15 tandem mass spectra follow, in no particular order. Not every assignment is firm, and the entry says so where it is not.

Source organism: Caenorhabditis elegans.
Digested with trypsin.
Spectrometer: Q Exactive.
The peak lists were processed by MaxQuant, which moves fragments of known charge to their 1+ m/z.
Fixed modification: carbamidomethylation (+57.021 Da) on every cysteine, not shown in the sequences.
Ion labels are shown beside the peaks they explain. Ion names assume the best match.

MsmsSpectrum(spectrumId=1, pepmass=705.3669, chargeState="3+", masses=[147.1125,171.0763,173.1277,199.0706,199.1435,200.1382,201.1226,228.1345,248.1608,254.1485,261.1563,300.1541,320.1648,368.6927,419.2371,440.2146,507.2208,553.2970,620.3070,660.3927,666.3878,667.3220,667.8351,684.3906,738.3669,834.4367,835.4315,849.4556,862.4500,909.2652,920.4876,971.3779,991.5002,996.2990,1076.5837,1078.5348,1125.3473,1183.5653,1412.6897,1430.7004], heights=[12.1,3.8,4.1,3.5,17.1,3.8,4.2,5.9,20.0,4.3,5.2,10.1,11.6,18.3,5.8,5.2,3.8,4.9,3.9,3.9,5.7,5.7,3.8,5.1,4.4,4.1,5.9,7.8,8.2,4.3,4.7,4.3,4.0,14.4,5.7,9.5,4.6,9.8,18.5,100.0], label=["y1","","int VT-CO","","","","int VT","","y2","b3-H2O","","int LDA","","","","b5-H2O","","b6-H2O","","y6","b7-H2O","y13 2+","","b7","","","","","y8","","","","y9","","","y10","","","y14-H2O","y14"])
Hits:
  GTLDALLPPSASESDEALVTK [probable, 90%]
Modifications: none
Formula: C91H152N22O35
Protein: Methyltransferase domain-containing protein (metl-13, Q17539)
Position in protein: 119-139

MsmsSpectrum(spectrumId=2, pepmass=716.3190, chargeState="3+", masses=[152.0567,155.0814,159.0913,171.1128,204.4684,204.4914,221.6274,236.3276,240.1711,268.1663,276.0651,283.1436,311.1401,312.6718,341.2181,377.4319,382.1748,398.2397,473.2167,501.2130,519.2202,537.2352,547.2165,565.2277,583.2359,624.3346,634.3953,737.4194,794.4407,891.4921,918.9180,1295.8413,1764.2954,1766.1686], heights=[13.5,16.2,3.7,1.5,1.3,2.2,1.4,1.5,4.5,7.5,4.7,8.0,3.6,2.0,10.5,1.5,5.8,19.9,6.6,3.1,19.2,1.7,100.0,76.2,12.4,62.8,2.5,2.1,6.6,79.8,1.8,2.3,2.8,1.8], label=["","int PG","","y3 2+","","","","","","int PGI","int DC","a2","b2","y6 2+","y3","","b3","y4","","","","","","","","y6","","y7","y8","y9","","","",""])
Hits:
  YFAYDCDSSFPGIPEGPPK [probable, 90%]
Modifications: only the fixed ones
Formula: C99H135N21O31S
Protein: Laminin subunit beta-1 (lam-1, O44565)
Position in protein: 169-187

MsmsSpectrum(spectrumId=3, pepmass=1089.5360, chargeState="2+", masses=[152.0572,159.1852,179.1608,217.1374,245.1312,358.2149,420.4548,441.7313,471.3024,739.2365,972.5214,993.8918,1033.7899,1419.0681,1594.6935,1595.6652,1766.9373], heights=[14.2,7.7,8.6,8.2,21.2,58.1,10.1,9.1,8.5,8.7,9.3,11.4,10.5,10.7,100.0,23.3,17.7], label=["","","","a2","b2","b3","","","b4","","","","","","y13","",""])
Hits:
  MIIILPQLDVDEDTDEYR [uncertain, 60%]

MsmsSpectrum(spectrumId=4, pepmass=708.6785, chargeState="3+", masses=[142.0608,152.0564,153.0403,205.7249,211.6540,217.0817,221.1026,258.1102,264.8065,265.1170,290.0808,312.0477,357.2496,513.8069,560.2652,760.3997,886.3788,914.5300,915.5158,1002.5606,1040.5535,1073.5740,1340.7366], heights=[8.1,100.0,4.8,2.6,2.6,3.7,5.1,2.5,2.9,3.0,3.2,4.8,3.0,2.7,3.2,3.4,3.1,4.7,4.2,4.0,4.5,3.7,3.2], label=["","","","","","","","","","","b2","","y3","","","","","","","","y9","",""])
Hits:
  ECPTQEPEIPDIKDDPIK [uncertain, 60%]

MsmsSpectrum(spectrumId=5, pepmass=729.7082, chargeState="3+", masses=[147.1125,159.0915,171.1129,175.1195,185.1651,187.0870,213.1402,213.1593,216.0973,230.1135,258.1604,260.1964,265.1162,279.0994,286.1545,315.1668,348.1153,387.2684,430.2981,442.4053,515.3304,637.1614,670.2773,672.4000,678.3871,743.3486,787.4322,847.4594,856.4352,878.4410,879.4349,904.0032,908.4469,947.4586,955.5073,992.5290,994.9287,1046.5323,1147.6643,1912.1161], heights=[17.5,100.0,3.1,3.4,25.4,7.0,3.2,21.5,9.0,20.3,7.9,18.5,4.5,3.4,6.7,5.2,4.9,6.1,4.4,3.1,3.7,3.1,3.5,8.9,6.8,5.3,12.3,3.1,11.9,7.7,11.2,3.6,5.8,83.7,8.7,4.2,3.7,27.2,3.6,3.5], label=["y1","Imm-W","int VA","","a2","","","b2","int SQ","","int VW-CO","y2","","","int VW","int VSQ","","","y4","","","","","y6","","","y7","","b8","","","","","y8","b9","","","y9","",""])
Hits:
  LVSQVAEEVWVCDNQGILK [secure, 99%]
Modifications: only the fixed ones
Formula: C96H155N25O31S
Protein: ABC transporter domain-containing protein (abcf-2, G5EFG4)
Position in protein: 573-591

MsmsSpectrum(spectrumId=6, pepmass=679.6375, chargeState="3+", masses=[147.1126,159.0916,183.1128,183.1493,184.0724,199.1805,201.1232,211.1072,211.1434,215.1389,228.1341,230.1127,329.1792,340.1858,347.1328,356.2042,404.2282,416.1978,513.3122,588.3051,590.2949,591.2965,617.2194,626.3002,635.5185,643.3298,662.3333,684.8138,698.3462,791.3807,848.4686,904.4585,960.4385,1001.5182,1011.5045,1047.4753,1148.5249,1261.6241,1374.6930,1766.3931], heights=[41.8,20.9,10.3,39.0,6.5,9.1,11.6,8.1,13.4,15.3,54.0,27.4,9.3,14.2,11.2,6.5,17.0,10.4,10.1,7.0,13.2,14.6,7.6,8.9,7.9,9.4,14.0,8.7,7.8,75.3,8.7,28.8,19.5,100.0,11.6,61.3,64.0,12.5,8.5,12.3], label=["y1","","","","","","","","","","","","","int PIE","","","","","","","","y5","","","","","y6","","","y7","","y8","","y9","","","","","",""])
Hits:
  EDSASYYGYPIEADSLEK [probable, 90%]
Modifications: none
Formula: C90H129N19O35
Protein: Clustered mitochondria protein homolog (clu-1, P34466)
Position in protein: 866-883

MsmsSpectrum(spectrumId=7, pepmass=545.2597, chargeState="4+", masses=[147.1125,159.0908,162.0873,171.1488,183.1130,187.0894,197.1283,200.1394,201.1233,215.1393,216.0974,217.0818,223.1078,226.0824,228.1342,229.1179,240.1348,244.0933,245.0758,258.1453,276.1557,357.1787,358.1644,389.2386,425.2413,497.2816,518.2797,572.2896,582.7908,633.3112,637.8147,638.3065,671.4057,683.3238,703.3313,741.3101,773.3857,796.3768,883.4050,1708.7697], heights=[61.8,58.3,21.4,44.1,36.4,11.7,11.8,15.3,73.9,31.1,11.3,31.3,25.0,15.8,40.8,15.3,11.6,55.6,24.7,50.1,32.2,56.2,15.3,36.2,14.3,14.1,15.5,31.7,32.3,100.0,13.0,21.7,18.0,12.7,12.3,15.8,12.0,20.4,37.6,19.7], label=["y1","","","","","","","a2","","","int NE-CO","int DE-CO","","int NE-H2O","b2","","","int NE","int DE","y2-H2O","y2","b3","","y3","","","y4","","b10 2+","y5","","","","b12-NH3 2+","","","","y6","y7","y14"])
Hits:
  LNEIYVHHTGMSYDEIEK [secure, 99%]
Modifications: none
Formula: C96H144N24O32S
Protein: ATP-dependent Clp protease proteolytic subunit 1, mitochondrial (clpp-1, Q27539)
Position in protein: 172-189

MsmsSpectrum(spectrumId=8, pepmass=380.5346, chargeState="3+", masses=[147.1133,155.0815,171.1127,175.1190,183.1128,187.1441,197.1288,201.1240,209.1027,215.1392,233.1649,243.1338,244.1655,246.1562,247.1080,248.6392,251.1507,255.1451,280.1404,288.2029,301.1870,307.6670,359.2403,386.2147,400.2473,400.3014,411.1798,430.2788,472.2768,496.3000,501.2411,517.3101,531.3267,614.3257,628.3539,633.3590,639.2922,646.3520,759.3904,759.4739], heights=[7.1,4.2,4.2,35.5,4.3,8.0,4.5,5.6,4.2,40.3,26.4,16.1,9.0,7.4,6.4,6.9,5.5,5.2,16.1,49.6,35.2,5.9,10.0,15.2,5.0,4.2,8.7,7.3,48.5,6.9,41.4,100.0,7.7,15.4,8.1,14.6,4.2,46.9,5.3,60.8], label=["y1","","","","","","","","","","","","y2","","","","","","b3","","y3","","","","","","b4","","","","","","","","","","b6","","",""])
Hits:
  AAHMIDTVGPK [probable, 90%]
Modifications: none
Formula: C49H82N14O15S
Protein: Acyl-CoA dehydrogenase family member 11 (acds-10, O01590)
Position in protein: 903-913

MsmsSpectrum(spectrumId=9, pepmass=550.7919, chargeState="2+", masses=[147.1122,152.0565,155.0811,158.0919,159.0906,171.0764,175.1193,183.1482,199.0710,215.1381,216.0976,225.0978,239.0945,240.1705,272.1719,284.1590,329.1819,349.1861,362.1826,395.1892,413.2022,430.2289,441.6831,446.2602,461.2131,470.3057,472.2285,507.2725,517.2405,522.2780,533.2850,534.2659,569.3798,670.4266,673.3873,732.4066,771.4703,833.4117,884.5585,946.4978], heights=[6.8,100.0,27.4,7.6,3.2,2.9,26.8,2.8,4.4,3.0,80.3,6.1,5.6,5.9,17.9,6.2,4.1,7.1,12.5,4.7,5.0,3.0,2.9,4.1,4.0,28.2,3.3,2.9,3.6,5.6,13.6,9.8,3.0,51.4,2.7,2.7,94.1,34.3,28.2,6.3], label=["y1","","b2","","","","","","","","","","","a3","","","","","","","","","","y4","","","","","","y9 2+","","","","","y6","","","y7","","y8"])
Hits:
  GPICNIGLEK [probable, 90%]
Modifications: only the fixed ones
Formula: C47H81N13O15S
Protein: Putative methyltransferase spot-1 (spot-1, Q10950)
Position in protein: 207-216

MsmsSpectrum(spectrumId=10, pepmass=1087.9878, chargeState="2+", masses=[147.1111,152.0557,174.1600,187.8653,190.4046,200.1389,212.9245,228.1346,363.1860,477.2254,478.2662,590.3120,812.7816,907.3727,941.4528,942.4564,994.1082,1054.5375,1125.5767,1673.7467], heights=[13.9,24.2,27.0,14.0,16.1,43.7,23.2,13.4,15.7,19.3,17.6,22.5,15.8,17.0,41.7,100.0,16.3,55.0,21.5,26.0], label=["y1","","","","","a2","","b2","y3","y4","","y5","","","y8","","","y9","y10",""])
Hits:
  NLQM[Oxidation]NDSCAAISTYLNSEK [probable, 90%]
Modifications: oxidation on M4
Formula: C88H143N25O35S2
Protein: HMG box domain-containing protein (penr-1, O16487)
Position in protein: 136-154

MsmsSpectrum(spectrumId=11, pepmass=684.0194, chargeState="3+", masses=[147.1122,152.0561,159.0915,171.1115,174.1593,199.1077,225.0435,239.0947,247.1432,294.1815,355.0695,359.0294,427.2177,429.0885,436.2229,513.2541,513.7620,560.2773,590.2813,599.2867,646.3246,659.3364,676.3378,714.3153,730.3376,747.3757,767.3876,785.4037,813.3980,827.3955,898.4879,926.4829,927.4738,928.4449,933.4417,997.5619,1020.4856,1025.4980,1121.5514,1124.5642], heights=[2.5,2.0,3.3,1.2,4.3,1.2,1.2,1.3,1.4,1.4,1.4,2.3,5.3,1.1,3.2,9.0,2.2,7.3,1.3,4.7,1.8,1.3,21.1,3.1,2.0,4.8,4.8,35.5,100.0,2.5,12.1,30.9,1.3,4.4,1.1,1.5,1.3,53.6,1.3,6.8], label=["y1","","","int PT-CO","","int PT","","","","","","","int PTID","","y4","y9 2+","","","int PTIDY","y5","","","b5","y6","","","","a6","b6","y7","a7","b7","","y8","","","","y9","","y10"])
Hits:
  ERIYNHLVPTIDYSAMK [secure, 99%]
Modifications: none
Formula: C92H144N24O27S
Protein: Trifunctional enzyme subunit alpha, mitochondrial (ech-1.2, Q9GYT0)
Position in protein: 440-456

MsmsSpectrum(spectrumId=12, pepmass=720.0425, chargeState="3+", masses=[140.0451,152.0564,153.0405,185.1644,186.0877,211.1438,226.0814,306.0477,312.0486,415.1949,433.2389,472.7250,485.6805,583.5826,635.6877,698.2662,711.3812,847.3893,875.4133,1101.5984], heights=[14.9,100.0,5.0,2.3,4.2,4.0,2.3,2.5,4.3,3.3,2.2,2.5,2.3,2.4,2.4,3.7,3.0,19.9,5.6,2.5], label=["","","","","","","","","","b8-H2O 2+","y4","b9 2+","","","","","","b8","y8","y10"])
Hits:
  RDSTTATNPLLLNAQETANK [probable, 90%]
Modifications: none
Formula: C89H152N28O34
Protein: MICOS complex subunit MIC60-1 (immt-1, Q22505)
Position in protein: 251-270

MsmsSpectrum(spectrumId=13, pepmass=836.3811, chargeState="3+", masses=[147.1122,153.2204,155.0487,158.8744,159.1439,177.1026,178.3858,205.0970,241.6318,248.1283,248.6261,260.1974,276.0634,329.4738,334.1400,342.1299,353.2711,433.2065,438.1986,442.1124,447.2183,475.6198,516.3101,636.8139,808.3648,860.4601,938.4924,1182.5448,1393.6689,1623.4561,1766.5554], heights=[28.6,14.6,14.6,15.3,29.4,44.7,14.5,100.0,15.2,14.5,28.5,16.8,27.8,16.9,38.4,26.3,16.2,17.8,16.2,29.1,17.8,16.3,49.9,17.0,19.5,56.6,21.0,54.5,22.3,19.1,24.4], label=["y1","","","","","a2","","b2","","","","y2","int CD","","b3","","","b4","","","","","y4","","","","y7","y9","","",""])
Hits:
  GFEVLYMCDPIDEYCVQQLK [probable, 90%]
Modifications: only the fixed ones
Formula: C111H167N25O35S3
Protein: Heat shock protein 90 (hsp-90, Q18688)
Position in protein: 485-504

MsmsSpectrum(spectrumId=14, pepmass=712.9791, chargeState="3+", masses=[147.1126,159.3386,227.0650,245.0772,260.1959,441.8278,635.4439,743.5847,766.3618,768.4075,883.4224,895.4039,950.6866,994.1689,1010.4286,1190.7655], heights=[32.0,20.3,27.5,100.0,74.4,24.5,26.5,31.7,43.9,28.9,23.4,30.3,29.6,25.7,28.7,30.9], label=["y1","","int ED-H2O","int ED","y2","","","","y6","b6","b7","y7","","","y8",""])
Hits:
  KPWNLEDEDDEDEFDIK [probable, 90%]
Modifications: none
Formula: C93H133N21O37
Protein: RNA helicase (ddx-46, Q965K2)
Position in protein: 135-151

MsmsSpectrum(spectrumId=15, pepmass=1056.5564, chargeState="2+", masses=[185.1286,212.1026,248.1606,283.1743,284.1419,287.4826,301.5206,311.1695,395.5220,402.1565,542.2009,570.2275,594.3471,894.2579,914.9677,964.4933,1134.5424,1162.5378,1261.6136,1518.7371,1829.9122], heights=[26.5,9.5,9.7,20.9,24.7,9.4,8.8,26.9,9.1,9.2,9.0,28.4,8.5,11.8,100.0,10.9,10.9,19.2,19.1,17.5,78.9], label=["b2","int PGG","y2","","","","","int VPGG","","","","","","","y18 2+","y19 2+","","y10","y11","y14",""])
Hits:
  IAVPGGVGSLVEIEADDIETK [probable, 90%]
Modifications: none
Formula: C92H154N22O34
Protein: Mediator of RNA polymerase II transcription subunit 13 (let-19, Q93442)
Position in protein: 1086-1106